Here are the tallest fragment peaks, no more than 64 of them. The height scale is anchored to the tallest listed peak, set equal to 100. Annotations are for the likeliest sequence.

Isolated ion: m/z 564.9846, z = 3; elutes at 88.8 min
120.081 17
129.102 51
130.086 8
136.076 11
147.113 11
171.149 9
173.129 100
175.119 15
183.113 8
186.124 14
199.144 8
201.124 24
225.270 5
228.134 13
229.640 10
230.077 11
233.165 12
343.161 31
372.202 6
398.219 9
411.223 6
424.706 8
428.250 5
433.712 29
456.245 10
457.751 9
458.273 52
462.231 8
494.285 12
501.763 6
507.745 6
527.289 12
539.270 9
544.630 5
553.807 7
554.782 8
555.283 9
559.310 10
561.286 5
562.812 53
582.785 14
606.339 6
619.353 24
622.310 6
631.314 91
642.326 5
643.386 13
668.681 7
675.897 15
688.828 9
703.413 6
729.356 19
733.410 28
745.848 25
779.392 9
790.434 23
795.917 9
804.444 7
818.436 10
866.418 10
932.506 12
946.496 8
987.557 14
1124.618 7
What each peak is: 175.119 y1 | 458.273 y4 | 229.640 y4++ | 643.386 y6 | 987.557 y10 | 494.285 y10++ | 1124.618 y11 | 562.812 y11++ | 619.353 y12++ | 675.897 y13++ | 733.410 y14++ | 790.434 y15++ | 527.289 y15+++ | 228.134 b2 | 343.161 b3 | 456.245 b4 | 553.807 y11-H2O++ | 428.250 a4 | 559.310 precursor-NH3+++
Peptide: LNDLIHGSSIGKPVSR
Match confidence: 99%
Mods: none
Chemical formula: C73H125N23O23
Monoisotopic mass: 1691.9319 Da
Intensity explained: 35%
Backbone bonds with an ion: 9 of 15
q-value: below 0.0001
From protein: Structural maintenance of chromosomes protein (SMC1, Q9VCD8)
Residues: 84-99
Taxon: Drosophila melanogaster
Measured neutral mass: 1691.932 Da
Looks chimeric with: SINDPSMQDLKESAR [z=3] - 201.124 b2 | 462.231 y4 | 703.413 y6 | 818.436 y7 | 946.496 y8

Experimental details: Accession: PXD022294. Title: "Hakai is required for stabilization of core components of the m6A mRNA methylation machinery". Species of origin: Drosophila melanogaster. Sample conditions: strain: S2R+; material: cells; genotype: control knockdown (lacZ dsRNA). Protein cleavage by trypsin. Acquisition: HCD on Q Exactive Plus.